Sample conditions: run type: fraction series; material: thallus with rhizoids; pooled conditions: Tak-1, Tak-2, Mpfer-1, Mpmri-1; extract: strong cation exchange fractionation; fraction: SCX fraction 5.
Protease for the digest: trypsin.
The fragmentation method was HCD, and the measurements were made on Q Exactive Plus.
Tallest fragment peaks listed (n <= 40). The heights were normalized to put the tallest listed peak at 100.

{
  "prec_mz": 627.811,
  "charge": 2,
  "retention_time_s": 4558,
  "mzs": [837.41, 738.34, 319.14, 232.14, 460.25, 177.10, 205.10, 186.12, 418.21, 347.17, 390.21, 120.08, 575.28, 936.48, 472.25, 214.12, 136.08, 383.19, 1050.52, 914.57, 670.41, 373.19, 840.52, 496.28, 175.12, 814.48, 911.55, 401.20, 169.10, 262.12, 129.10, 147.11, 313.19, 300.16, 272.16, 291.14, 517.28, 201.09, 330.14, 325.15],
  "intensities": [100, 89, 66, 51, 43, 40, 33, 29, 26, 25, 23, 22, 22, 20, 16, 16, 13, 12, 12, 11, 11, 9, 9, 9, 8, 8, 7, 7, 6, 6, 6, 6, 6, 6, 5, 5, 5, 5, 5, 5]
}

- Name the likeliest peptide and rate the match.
  GFNVVYDIN[Deamidated]GR, probability 0.99

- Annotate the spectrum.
  120.08 → imm. F
136.08 → imm. Y
175.12 → y1
177.10 → a2
186.12 → internal NV-CO
205.10 → b2
214.12 → internal NV
232.14 → y2
262.12 → internal FN
291.14 → a3
313.19 → internal NVV
319.14 → b3
330.14 → y3-NH3
347.17 → y3
390.21 → a4
418.21 → b4
460.25 → y4
517.28 → b5
575.28 → y5
738.34 → y6
837.41 → y7
936.48 → y8
1050.52 → y9